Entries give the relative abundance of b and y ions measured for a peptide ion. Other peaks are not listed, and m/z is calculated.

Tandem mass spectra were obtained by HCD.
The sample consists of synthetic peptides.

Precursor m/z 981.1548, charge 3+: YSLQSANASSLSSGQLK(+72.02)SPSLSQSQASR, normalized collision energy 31
1060.538[100] y10
1147.570[72] y11
763.369[36] y7
530.773[34] y10²⁺
175.119[33] y1
1347.686[21] y12
963.485[20] y9
548.279[18] y5
876.453[15] y8
676.337[15] y6
492.245[14] b4
262.151[12] y2
364.187[9] b3
333.188[9] y3
835.394[8] b8
1460.770[8] y13
251.103[8] b2
461.247[7] y4
574.289[7] y11²⁺
1594.771[6] b16
1122.543[5] b11
922.427[4] b9
1481.687[3] b15
1090.047[3] b21²⁺
650.314[3] b6
674.347[2] y12²⁺
730.889[2] y13²⁺
482.246[2] y9²⁺
1009.458[2] b10
1089.553[2] y21²⁺
1197.593[1] b23²⁺
866.945[1] y16²⁺
1353.628[1] b14
1588.829[1] y14
1289.639[1] y25²⁺
1146.575[1] y22²⁺
1296.607[1] b13
1209.575[1] b12

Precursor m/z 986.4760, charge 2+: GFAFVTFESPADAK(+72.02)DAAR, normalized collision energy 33
276.134[100] b3
986.490[72] y9
1073.522[70] y10
703.373[55] y6
205.097[52] b2
1450.681[45] y13
317.193[40] y3
1202.565[37] y11
175.119[32] y1
1349.633[27] y12
423.203[22] b4
432.220[10] y4
889.437[7] y8
632.336[7] y5
246.156[6] y2
1549.749[5] y14

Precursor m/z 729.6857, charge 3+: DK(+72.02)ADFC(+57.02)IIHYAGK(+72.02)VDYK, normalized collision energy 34
310.176[100] y2
316.150[75] b2
1152.568[71] y9
1015.509[65] y8
147.113[43] y1
852.446[42] y7
1265.652[36] y10
387.187[30] b3
425.203[26] y3
576.788[22] y9²⁺
781.409[19] y6
524.271[14] y4
1406.641[12] b11
1378.737[10] y11
633.330[10] y10²⁺
508.258[10] y8²⁺
649.283[6] b5

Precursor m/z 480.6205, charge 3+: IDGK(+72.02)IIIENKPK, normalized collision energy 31
728.430[100] y6
486.256[77] b4
615.346[70] y5
841.514[58] y7
244.166[54] y2
599.340[46] b5
663.885[44] y11²⁺
954.598[36] y8
486.303[36] y4
286.140[30] b3
147.113[30] y1
606.372[24] y10²⁺
364.719[16] y6²⁺
712.424[15] b6
229.118[15] b2
300.174[9] b5²⁺
421.261[7] y7²⁺
372.261[7] y3
577.861[6] y9²⁺
243.655[4] y4²⁺
356.716[4] b6²⁺
825.508[3] b7
1154.714[2] y9
477.803[1] y8²⁺
954.551[1] b8

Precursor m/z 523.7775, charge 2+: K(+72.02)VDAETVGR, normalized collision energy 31
747.363[100] y7
175.119[29] y1
632.336[25] y6
846.432[20] y8
432.257[16] y4
300.192[15] b2
415.219[13] b3
561.299[8] y5
232.140[7] y2
374.185[3] y7²⁺
716.346[3] b6
615.298[3] b5
423.719[2] y8²⁺
815.415[1] b7

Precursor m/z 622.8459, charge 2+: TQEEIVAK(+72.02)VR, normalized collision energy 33
175.119[100] y1
1015.578[69] y8
644.409[39] y5
230.114[34] b2
545.341[26] y4
886.536[25] y7
757.493[21] y6
359.156[9] b3
488.199[8] b4
474.303[7] y3
601.283[5] b5
274.187[5] y2
771.388[4] b7

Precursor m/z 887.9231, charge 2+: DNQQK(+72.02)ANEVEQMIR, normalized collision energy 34
1089.536[100] y9
1289.652[61] y10
1018.499[57] y8
676.345[33] y5
775.413[26] y6
547.302[25] y4
175.119[24] y1
904.456[20] y7
1417.710[19] y11
358.136[19] b3
230.077[13] b2
486.194[13] b4
419.243[12] y3
288.203[9] y2
686.310[9] b5
1099.501[5] b9
757.348[2] b6
871.390[1] b7

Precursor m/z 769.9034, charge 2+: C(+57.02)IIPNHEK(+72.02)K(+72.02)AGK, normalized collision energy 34
1152.601[100] y9
576.804[43] y9²⁺
941.505[18] y7
275.171[14] y3
1265.685[14] y10
675.404[13] y5
204.134[13] y2
633.346[12] y10²⁺
804.446[10] y6
471.256[9] y7²⁺
475.287[8] y4
1055.548[8] y8
528.278[8] y8²⁺
147.113[7] y1
1392.694[3] b11
1064.519[2] b8